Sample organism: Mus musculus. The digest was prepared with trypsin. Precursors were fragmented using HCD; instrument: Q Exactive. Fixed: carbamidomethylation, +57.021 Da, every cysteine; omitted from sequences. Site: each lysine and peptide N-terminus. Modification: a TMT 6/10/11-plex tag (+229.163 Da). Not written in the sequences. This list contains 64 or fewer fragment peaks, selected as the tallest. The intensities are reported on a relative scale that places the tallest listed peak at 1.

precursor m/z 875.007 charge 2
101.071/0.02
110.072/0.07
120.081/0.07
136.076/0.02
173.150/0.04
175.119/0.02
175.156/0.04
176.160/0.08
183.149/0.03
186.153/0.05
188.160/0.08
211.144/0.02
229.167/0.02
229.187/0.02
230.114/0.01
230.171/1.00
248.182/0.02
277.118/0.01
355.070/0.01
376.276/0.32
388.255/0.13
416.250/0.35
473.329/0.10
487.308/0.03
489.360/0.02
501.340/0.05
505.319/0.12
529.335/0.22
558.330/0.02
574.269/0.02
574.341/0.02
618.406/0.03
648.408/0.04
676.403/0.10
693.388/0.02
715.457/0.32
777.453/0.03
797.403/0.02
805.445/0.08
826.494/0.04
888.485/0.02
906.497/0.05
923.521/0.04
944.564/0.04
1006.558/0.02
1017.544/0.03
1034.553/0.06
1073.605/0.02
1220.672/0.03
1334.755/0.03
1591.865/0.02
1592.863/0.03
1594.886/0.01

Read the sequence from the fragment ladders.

For the precursor at m/z 875.007 in charge state 2+, the neutral mass is 1747.999 Da.

y series, read from the C-terminus, beginning at water plus a proton (19.018):
y1 376.276: +357.258 = K(+229.16)
y2 505.319: +129.043 = E
y3 618.406: +113.087 = L/I
y4 715.457: +97.051 = P
y6 944.564: +229.107 = possibly Q + T (order not shown)
y7 1073.605: +129.041 = E
y8 1220.672: +147.067 = F
From: last y ion; to: whole peptide (MH+); difference: 528.33 = possibly L/I + W, after taking off the terminal +229.16 (order not shown)

b series, N-terminal end first, starting from the mass of a proton (1.007):
b1 416.250: +415.243 = W with the terminal +229.16
b2 529.335: +113.085 = L/I
b3 676.403: +147.068 = F
b4 805.445: +129.042 = E
b5 906.497: +101.052 = T
b6 1034.553: +128.056 = Q

For the matched peptide, WLFETQPLEK, the calculated mass is 1747.991 Da. Telling L from I takes more than these masses.

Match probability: 0.99
Assigned peaks: Q immonium at 101.071 | F immonium at 120.081 | int PL-CO at 183.149 | int PL at 211.144 | int TQ at 230.114 | intact tag at 230.171 | int FE at 277.118 | y1 at 376.276 | a1 at 388.255 | b1 at 416.250 | y2-H2O at 487.308 | a2 at 501.340 | y2 at 505.319 | b2 at 529.335 | y3 at 618.406 | a3 at 648.408 | b3 at 676.403 | y4 at 715.457 | a4 at 777.453 | b4 at 805.445 | y5-NH3 at 826.494 | b5-H2O at 888.485 | b5 at 906.497 | y6 at 944.564 | a6 at 1006.558 | b6 at 1034.553 | y7 at 1073.605 | y8 at 1220.672